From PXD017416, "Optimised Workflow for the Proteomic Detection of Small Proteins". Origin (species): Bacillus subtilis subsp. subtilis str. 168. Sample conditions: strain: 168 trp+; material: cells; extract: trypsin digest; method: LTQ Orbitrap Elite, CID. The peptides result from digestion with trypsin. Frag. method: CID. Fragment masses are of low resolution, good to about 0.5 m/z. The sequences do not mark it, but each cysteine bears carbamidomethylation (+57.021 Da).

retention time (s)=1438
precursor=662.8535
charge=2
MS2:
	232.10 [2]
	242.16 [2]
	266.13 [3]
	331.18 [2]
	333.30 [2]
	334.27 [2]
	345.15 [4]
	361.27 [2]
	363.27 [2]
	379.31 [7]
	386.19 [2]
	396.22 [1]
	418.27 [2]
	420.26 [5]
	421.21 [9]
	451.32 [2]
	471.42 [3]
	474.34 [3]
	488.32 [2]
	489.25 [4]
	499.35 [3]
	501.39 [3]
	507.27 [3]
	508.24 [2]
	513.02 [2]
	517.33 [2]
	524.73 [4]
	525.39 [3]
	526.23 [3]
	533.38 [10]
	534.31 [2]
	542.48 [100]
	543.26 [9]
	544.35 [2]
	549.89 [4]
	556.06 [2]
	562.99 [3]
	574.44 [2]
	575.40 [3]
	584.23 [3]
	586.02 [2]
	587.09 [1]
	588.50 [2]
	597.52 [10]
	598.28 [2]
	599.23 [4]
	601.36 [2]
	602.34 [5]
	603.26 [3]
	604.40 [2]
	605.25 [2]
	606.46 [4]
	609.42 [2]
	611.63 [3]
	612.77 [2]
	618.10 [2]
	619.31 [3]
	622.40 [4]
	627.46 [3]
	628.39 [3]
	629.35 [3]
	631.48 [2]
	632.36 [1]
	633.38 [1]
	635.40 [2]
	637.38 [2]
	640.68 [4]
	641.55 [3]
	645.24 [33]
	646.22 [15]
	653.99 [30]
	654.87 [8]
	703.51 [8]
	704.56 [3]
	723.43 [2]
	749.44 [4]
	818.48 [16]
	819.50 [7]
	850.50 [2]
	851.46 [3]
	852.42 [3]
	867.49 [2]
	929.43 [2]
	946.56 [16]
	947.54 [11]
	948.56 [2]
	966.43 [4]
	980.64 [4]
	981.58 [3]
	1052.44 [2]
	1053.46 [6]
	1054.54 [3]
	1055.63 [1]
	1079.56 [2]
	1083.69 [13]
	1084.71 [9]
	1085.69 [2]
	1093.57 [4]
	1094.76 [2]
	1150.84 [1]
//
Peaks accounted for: 542.48 y10 2+, 653.99 prec-H2O 2+, 946.56 y9, 818.48 y8, 1083.69 y10, 947.54 y9 M+1, 533.38 y10-H2O 2+, 597.52 y11-H2O 2+, 1084.71 y10 M+1, 703.51 y7, 819.50 y8 M+1, 379.31 b3, 602.34 y6, 622.40 b5, 489.25 b4-H2O, 1093.57 b10, 980.64 b9, 501.39 y5, 507.27 b4, 704.56 y7 M+1, 723.43 b6, 1094.76 b10 M+1
Peptide matches:
1. IQHQDTTGVIGR | confident
Modified residues: none
Precursor error: +2.2 ppm
Share of listed intensity explained: 51%
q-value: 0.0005
Organism: Bacillus subtilis
Termini: one end was not made by the enzyme
Order not shown by the fragments: I1-Q2, G8-V9, G11-R12